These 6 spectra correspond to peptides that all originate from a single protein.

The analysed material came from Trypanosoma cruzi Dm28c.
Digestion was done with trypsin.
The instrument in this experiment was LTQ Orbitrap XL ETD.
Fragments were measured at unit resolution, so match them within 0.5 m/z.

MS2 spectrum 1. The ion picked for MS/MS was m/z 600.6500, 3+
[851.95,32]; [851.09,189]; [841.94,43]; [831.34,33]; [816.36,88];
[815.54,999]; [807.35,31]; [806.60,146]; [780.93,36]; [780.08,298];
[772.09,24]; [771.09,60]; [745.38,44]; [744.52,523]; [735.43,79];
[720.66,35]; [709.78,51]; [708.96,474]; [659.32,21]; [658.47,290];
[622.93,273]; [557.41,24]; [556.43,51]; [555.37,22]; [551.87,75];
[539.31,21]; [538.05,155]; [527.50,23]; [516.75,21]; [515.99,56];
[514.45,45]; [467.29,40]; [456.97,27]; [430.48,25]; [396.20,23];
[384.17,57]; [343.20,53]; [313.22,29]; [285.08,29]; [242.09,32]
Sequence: VAAAATAAAAATGSTRDPAR (0.99)
Peak assignments: [(343.20, "y3"), (551.87, "y11++"), (622.93, "y13++"), (658.47, "y14++"), (708.96, "y15++"), (744.52, "y16++"), (780.08, "y17++"), (815.54, "y18++"), (851.09, "y19++"), (242.09, "b3"), (313.22, "b4"), (384.17, "b5"), (556.43, "b7"), (806.60, "y18-H2O++"), (538.05, "y18-H2O+++ or b7-H2O"), (557.41, "b7 isotope")]

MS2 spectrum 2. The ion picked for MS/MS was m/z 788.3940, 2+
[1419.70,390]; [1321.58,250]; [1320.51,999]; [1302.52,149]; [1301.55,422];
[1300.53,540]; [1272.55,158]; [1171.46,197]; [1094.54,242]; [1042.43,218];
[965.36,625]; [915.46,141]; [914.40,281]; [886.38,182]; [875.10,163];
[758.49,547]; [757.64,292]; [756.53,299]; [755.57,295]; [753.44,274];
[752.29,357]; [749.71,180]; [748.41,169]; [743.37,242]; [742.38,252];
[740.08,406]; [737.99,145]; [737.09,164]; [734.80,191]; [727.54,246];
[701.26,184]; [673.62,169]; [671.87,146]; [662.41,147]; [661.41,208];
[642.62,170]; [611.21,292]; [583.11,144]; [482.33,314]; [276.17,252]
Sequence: RVPEETAMKEETR (0.99)
Peak assignments: [(276.17, "y2"), (965.36, "y8"), (1094.54, "y9"), (1320.51, "y11"), (1419.70, "y12"), (482.33, "b4"), (611.21, "b5"), (914.40, "b8"), (1042.43, "b9"), (1171.46, "b10"), (1300.53, "b11"), (886.38, "a8"), (1272.55, "a11"), (701.26, "b12++ or y12-H2O++"), (915.46, "b8 isotope"), (1301.55, "b11 isotope"), (1321.58, "y11 isotope")]

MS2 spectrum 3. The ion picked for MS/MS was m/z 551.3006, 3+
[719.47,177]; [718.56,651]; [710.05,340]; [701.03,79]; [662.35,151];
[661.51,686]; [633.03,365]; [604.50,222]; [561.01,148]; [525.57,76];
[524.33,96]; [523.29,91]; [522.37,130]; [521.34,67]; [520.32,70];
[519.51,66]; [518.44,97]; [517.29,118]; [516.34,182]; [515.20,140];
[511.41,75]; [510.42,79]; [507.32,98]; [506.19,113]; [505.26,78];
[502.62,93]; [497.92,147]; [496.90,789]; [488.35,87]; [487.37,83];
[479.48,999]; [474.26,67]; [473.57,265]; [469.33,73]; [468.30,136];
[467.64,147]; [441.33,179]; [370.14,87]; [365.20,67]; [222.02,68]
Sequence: SENGGSKPSIARPVPR (0.99)
Peak assignments: [(468.30, "y4"), (496.90, "y9++"), (561.01, "y10++"), (604.50, "y11++"), (633.03, "y12++"), (661.51, "y13++"), (718.56, "y14++"), (370.14, "b4-H2O or b8-H2O++"), (479.48, "b10++ or y14+++"), (515.20, "b6-NH3 or b11++")]

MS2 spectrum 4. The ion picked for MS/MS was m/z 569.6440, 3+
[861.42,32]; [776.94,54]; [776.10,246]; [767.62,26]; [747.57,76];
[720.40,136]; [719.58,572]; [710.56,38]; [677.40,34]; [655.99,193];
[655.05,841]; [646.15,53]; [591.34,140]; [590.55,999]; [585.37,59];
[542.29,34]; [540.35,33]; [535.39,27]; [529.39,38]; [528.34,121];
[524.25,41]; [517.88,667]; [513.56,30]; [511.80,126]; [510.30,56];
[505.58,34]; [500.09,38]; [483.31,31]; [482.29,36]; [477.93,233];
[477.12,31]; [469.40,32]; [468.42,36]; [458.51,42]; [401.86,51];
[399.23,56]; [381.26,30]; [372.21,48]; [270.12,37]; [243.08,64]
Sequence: GVLEEGPAPQSTRPLR (0.99)
Peak assignments: [(477.93, "y8++"), (513.56, "y9++"), (590.55, "y11++"), (655.05, "y12++"), (719.58, "y13++"), (776.10, "y14++"), (517.88, "y14+++"), (399.23, "b4"), (528.34, "b5"), (585.37, "b6"), (381.26, "b4-H2O"), (510.30, "b5-H2O"), (529.39, "b5 isotope")]

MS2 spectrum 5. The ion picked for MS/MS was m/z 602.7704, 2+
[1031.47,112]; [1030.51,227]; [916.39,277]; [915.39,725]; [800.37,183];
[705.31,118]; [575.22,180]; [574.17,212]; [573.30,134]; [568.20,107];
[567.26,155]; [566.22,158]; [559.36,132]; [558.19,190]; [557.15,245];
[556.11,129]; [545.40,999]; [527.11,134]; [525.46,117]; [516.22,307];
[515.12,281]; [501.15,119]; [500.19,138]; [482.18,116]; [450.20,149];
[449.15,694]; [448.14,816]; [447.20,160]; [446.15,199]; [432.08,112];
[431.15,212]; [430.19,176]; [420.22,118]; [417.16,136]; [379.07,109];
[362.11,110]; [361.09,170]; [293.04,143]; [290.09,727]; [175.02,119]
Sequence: DRVEWNDDR (0.99)
Peak assignments: [(175.02, "y1"), (290.09, "y2"), (705.31, "y5"), (545.40, "y8++"), (500.19, "b4"), (800.37, "b6"), (915.39, "b7"), (1030.51, "b8"), (482.18, "b4-H2O"), (1031.47, "b8 isotope")]

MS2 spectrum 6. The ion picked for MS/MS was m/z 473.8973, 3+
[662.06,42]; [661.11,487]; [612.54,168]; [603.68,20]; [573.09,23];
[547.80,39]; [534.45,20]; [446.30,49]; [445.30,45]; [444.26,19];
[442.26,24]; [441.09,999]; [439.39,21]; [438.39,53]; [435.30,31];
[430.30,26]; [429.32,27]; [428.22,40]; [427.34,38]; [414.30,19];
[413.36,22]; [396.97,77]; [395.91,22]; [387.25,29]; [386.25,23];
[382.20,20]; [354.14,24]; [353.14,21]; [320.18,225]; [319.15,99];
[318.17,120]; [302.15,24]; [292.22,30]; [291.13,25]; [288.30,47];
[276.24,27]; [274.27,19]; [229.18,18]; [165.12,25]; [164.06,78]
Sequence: VPEETAMKEETR (0.99)
Peak assignments: [(276.24, "y2"), (547.80, "y9++"), (612.54, "y10++"), (661.11, "y11++"), (441.09, "y11+++"), (387.25, "y3-H2O")]

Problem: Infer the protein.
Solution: Uncharacterized protein (TCDM_04668, V5BG30).

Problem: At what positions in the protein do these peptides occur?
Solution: DRVEWNDDR (86-94), GVLEEGPAPQSTRPLR (160-175), SENGGSKPSIARPVPR (187-202), RVPEETAMKEETR (233-245), VPEETAMKEETR (234-245), VAAAATAAAAATGSTRDPAR (253-272).

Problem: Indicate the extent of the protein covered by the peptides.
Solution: The peptides cover 74 of the 357 residues, i.e. 21%.